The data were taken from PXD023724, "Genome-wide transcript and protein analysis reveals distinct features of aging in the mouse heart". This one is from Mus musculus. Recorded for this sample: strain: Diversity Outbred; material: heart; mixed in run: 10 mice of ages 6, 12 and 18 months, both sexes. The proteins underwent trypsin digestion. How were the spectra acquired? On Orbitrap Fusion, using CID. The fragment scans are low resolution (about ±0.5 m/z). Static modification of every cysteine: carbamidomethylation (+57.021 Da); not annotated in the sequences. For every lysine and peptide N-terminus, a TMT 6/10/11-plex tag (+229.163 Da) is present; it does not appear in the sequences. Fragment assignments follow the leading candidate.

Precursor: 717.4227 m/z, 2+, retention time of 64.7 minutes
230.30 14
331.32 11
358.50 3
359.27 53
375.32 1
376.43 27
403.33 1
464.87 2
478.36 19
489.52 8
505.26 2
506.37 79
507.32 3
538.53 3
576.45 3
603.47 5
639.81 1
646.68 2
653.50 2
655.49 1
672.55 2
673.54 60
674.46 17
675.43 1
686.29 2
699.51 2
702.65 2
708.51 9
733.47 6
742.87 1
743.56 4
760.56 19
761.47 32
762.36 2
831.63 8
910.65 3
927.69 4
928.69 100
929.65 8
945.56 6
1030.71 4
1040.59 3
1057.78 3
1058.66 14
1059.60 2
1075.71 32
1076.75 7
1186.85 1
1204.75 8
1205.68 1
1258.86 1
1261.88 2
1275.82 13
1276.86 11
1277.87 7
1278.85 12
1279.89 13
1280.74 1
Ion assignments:
mz,ion
376.43,y1 +K
489.52,y2 +I
576.45,y3 +S
673.54,y4 +P
760.56,y5 +S
831.63,y6 +A
928.69,y7 +P
1075.71,y8 +F
538.53,y8++
359.27,b1 +E
506.37,b2 +F
603.47,b3 +P
674.46,b4 +A
761.47,b5 +S
945.56,b7 +PS
1058.66,b8 +I
655.49,y4-H2O
910.65,y7-H2O
1057.78,y8-H2O
927.69,b7-H2O
1040.59,b8-H2O
331.32,a1
478.36,a2
733.47,a5
1030.71,a8
708.51,prec-H2O++
507.32,b2 13C
675.43,b4 13C
762.36,b5 13C
929.65,y7 13C
1059.60,b8 13C
1076.75,y8 13C
Match: EFPASPSIK (confident, 99%)
Mods: only the fixed ones
Chemical formula: C61[13C]8H110N12[15N]2O18
Theoretical neutral mass: 1432.8332 Da
Bonds covered: 8 of 8
Order taken from the database: none